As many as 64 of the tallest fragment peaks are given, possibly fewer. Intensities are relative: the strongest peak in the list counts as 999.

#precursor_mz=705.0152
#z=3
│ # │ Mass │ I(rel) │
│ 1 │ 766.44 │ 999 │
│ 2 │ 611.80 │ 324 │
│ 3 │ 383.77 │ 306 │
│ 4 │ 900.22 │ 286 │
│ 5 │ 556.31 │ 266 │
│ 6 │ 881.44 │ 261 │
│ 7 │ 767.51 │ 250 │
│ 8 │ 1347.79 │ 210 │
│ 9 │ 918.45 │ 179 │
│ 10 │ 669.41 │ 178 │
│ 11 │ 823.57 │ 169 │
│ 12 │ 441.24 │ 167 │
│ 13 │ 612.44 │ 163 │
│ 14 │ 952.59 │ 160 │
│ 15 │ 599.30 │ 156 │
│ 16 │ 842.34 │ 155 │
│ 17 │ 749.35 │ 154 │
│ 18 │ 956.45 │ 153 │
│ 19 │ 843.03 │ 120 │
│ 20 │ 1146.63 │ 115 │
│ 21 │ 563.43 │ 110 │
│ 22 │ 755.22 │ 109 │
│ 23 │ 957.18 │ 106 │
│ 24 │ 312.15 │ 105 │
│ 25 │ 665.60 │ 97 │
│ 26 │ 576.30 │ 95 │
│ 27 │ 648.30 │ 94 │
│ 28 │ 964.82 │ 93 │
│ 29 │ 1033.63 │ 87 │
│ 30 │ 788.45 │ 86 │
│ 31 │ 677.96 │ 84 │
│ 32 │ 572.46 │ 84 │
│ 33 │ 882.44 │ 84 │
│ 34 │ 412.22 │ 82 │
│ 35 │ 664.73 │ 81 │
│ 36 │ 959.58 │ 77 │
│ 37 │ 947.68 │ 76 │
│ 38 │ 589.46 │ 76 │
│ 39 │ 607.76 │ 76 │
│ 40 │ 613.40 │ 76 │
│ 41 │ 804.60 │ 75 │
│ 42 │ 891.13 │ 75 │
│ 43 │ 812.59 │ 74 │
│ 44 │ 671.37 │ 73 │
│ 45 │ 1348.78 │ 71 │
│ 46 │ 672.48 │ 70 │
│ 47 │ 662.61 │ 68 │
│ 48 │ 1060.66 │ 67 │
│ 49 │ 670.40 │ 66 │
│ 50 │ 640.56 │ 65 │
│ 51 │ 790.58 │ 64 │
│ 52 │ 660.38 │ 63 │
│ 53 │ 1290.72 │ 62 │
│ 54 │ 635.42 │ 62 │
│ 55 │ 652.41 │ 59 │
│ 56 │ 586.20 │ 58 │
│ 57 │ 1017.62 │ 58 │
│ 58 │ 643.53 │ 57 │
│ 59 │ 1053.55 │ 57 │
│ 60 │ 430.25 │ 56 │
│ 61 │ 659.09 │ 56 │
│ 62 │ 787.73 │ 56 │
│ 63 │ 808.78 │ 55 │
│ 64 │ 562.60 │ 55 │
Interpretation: (cam)-GSLDYRPLTTADPIDEHR
Estimated confidence: likely, 70%
Also possible: nothing close
Neutral mass: 2112.024 Da
Annotation: 312.15 y2, 383.77 y6(2+), 412.22 b4-18, 430.25 b4, 441.24 y3, 556.31 y4, 572.46 b10-18(2+), 652.41 y5-17, 665.60 b12-18(2+), 669.41 y5, 670.40 y5 13C, 749.35 b6, 766.44 y6, 767.51 y6 13C, 842.34 y14(2+), 881.44 y7, 882.44 y7 13C, 891.13 y15-18(2+), 900.22 y15(2+), 947.68 y16-18(2+), 952.59 y8, 956.45 y16(2+), 959.58 b8, 1053.55 y9, 1060.66 b9, 1347.79 b12, 1348.78 b12 13C

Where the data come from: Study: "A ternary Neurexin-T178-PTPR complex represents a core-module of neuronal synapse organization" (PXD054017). The study's record names Mus musculus and Rattus norvegicus. Experimental condition: material: brain membrane fraction; treatment: affinity purification with anti-NRX1A; method: Orbitrap Elite, CID top10. The proteins underwent trypsin digestion. Expect fragment mass errors of up to 0.5 m/z.